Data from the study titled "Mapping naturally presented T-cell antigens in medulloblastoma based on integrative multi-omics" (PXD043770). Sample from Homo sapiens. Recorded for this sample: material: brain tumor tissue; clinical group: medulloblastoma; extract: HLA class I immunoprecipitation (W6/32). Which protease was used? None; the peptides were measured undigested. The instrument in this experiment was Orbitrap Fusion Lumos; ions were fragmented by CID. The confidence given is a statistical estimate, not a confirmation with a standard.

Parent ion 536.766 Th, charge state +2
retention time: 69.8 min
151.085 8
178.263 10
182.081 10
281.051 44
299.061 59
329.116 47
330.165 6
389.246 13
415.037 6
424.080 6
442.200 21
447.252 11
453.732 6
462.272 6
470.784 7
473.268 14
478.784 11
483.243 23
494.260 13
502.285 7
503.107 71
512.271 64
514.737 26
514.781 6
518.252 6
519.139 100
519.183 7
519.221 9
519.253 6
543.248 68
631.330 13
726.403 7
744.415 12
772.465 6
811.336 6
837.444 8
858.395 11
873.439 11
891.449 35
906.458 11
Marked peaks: 182.081: y1, 329.116: y2, 330.165: b3, 442.200: y3, 512.271: b5-H2O, 543.248: y4, 631.330: b6, 726.403: b7-H2O, 744.415: b7, 858.395: y7, 873.439: b8-H2O, 891.449: b8
Candidate sequences:
- TLDSITLM[+15.9949]Y: 99%
PTMs: oxidation on M8; Molecular formula: C47H77N9O17S; Explained intensity: 38%; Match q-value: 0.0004; From protein: Myotubularin-related protein 9 (MTMR9, Q96QG7); Species: Homo sapiens